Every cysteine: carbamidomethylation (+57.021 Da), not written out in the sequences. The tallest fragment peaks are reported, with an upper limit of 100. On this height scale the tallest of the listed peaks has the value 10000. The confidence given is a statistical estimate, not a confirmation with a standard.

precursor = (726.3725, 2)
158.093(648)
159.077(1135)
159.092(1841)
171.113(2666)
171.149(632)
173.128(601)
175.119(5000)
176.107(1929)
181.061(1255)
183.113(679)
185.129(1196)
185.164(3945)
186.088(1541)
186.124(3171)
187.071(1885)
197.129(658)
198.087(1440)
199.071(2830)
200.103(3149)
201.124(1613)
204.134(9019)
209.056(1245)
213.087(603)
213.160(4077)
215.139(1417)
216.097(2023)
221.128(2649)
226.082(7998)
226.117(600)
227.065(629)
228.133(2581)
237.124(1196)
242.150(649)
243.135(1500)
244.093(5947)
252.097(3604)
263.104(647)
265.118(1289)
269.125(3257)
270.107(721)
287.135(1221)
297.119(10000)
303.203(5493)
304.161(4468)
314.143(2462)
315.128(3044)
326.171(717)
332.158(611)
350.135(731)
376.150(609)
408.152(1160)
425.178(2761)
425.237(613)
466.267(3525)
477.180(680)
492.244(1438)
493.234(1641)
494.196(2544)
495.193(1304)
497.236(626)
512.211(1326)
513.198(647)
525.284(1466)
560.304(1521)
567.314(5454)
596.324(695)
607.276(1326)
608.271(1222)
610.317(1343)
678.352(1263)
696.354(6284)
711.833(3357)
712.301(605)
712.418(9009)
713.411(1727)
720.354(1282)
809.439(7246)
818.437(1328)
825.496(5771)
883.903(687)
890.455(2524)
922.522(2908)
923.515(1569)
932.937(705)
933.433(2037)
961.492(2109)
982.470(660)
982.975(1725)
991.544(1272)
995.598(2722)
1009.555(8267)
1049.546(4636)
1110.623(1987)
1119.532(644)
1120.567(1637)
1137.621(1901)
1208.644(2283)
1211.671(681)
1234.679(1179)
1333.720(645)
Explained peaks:
b3-18: 297.119
y2: 204.134
y9: 1009.555
b2-18: 226.082
y7: 809.439
y6: 696.354
b2: 244.093
y3: 303.203
y5: 567.314
y4: 466.267
y2-18: 186.124
AQ internal: 200.103
b3: 315.128
y8: 922.522
b4-18: 425.178
y11: 1208.644
a2: 216.097
y10: 1137.621
SL internal: 201.124
NA internal: 186.088
y10-18^2: 560.304
LE internal: 243.135
LE-28 internal: 215.139
b5-18: 512.211
TY internal: 265.118
y9-18: 991.544
y6-18: 678.352
a3: 287.135
TY-28 internal: 237.124
SL-18 internal: 183.113
NA-28 internal: 158.093
b5-17: 513.198
b2-17: 227.065
SL-28 internal: 173.128
Best candidate: ENAQSLLETYVGK
Confidence: 0.99
Calculated mass: 1450.7304 Da | Precursor error: +0.1 ppm | Backbone bonds with an ion: 10 of 12 | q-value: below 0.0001 | Species: Ruegeria pomeroyi | Neutral mass: 1450.730 Da | Residues the ladder does not order: E1-N2, G12-K13
Likely also present: LNNFAGLLDSTER, 2+, precursor 725.37. Ions: y1 175.119, b2 228.133, y2 304.161, y4 492.244, y6 720.354, y8 890.455, y9 961.492

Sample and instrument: The study covers Alteromonas macleodii and Ruegeria pomeroyi DSS-3. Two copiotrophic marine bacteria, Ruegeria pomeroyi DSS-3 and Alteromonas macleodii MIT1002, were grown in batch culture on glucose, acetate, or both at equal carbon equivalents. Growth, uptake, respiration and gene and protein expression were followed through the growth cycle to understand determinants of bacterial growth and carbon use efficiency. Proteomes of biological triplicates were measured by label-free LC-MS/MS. The protease used was trypsin. The peptides were measured on Orbitrap Fusion.